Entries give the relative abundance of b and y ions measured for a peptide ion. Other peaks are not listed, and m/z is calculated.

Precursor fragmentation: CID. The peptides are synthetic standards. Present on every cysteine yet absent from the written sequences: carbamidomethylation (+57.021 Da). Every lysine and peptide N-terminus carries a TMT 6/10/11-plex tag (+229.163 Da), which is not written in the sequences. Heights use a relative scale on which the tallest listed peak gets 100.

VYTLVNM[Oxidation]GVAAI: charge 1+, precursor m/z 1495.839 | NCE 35
* (492.302,4) (b2)
* (593.350,10) (b3)
* (691.344,2) (y7)
* (706.434,26) (b4)
* (805.502,50) (b5)
* (919.545,28) (b6)
* (1004.544,2) (y10)
* (1066.580,21) (b7)
* (1123.602,15) (b8)
* (1167.608,2) (y11)
* (1222.670,92) (b9)
* (1293.707,76) (b10)
* (1364.745,100) (b11)

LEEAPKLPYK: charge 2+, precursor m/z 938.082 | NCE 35
* (343.254,9) (b1)
* (376.276,25) (y1)
* (472.297,27) (b2)
* (539.339,6) (y2)
* (553.871,2) (y5²⁺)
* (563.847,4) (b6²⁺)
* (601.339,51) (b3)
* (602.397,43) (y6²⁺)
* (620.389,13) (b7²⁺)
* (636.392,100) (y3)
* (637.915,50) (y7²⁺)
* (672.377,52) (b4)
* (702.437,14) (y8²⁺)
* (749.476,16) (y4)
* (750.447,18) (b9²⁺)
* (766.958,10) (y9²⁺)
* (769.429,4) (b5)
* (1106.734,1) (y5)
* (1126.687,26) (b6)
* (1203.786,82) (y6)
* (1239.771,64) (b7)
* (1274.824,33) (y7)
* (1336.824,3) (b8)
* (1403.866,16) (y8)
* (1499.887,14) (b9)
* (1532.909,12) (y9)

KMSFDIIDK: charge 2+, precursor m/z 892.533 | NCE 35
* (359.239,2) (y4²⁺)
* (376.276,77) (y1)
* (491.303,12) (y2)
* (534.302,9) (b5²⁺)
* (587.428,19) (b1)
* (590.844,3) (b6²⁺)
* (604.387,7) (y3)
* (647.386,1) (b7²⁺)
* (704.899,20) (b8²⁺)
* (717.471,53) (y4)
* (718.469,23) (b2)
* (805.501,8) (b3)
* (832.498,7) (y5)
* (952.569,4) (b4)
* (979.566,4) (y6)
* (1066.598,15) (y7)
* (1067.596,78) (b5)
* (1180.680,13) (b6)
* (1197.639,15) (y8)
* (1293.764,15) (b7)
* (1408.791,100) (b8)

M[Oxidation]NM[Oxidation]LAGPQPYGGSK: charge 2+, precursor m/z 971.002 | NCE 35
* (376.276,13) (y1)
* (377.206,5) (b1)
* (463.308,9) (y2)
* (491.249,4) (b2)
* (520.329,8) (y3)
* (560.303,1) (y9²⁺)
* (577.351,26) (y4)
* (638.284,4) (b3)
* (740.414,4) (y5)
* (751.368,24) (b4)
* (822.405,37) (b5)
* (837.467,89) (y6)
* (879.427,14) (b6)
* (976.479,9) (b7)
* (1062.578,36) (y8)
* (1104.538,35) (b8)
* (1119.600,100) (y9)
* (1190.637,40) (y10)
* (1303.721,13) (y11)
* (1364.654,9) (b10)
* (1421.675,3) (b11)
* (1450.756,2) (y12)
* (1478.697,4) (b12)
* (1564.799,6) (y13)
* (1565.729,7) (b13)

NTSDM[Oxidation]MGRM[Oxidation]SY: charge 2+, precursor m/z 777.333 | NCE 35
* (344.213,4) (b1)
* (416.149,2) (y3)
* (445.261,4) (b2)
* (511.691,1) (y8²⁺)
* (532.293,4) (b3)
* (555.207,3) (y9²⁺)
* (569.763,9) (b8²⁺)
* (572.250,4) (y4)
* (629.271,7) (y5)
* (643.280,13) (b9²⁺)
* (647.320,100) (b4)
* (686.796,26) (b10²⁺)
* (760.312,16) (y6)
* (794.355,4) (b5)
* (907.347,52) (y7)
* (925.396,7) (b6)
* (982.417,3) (b7)
* (1022.374,2) (y8)
* (1109.406,4) (y9)
* (1138.518,2) (b8)
* (1210.454,4) (y10)

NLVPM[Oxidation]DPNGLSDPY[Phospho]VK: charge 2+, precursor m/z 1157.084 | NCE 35
* (344.213,4) (b1)
* (376.276,6) (y1)
* (457.297,13) (b2)
* (475.344,1) (y2)
* (556.366,42) (b3)
* (718.374,3) (y3)
* (800.454,2) (b5)
* (815.427,100) (y4)
* (879.405,3) (y13²⁺)
* (915.481,58) (b6)
* (930.453,4) (y5)
* (1017.486,5) (y6)
* (1126.576,17) (b8)
* (1130.570,3) (y7)
* (1187.591,3) (y8)
* (1296.682,3) (b10)
* (1301.634,8) (y9)
* (1383.714,3) (b11)
* (1398.687,47) (y10)
* (1498.741,39) (b12)
* (1513.714,1) (y11)
* (1595.794,1) (b13)
* (1660.749,6) (y12)
* (1757.802,18) (y13)
* (1856.870,1) (y14)
* (1937.892,2) (b15)

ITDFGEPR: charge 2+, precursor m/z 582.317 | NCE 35
* (175.119,4) (y1)
* (272.172,70) (y2)
* (343.254,5) (b1)
* (444.302,1) (b2)
* (559.329,94) (b3)
* (605.304,83) (y5)
* (706.397,3) (b4)
* (720.331,1) (y6)
* (763.419,3) (b5)
* (821.379,8) (y7)
* (892.461,100) (b6)
* (989.514,2) (b7)

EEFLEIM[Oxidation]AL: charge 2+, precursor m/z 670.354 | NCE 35
* (203.139,10) (y2)
* (350.174,45) (y3)
* (463.258,45) (y4)
* (488.255,10) (b2)
* (592.301,30) (y5)
* (635.324,15) (b3)
* (705.385,10) (y6)
* (748.408,45) (b4)
* (877.450,80) (b5)
* (990.535,100) (b6)
* (1137.570,45) (b7)

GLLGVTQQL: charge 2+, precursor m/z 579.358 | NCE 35
* (260.160,13) (y2)
* (287.192,1) (b1)
* (388.219,5) (y3)
* (400.276,6) (b2)
* (489.267,42) (y4)
* (513.360,100) (b3)
* (588.335,1) (y5)
* (645.357,7) (y6)
* (669.450,93) (b5)
* (758.441,5) (y7)
* (770.497,29) (b6)
* (898.556,39) (b7)
* (1026.615,2) (b8)

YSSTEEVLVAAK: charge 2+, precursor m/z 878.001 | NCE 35
* (376.276,55) (y1)
* (393.234,23) (b1)
* (447.313,62) (y2)
* (480.266,15) (b2)
* (518.350,100) (y3)
* (567.298,15) (b3)
* (617.418,58) (y4)
* (668.345,11) (b4)
* (730.502,69) (y5)
* (797.388,42) (b5)
* (829.571,49) (y6)
* (926.430,57) (b6)
* (958.613,38) (y7)
* (1025.499,75) (b7)
* (1087.656,13) (y8)
* (1138.583,74) (b8)
* (1188.704,18) (y9)
* (1237.651,82) (b9)
* (1275.736,16) (y10)
* (1308.688,44) (b10)
* (1362.768,30) (y11)
* (1379.726,28) (b11)

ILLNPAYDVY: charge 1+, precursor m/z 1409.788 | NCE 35
* (456.338,11) (b2)
* (569.422,17) (b3)
* (683.465,58) (b4)
* (727.330,3) (y6)
* (780.518,4) (b5)
* (841.373,2) (y7)
* (851.555,18) (b6)
* (1014.619,31) (b7)
* (1067.541,2) (y9)
* (1129.646,100) (b8)
* (1228.714,93) (b9)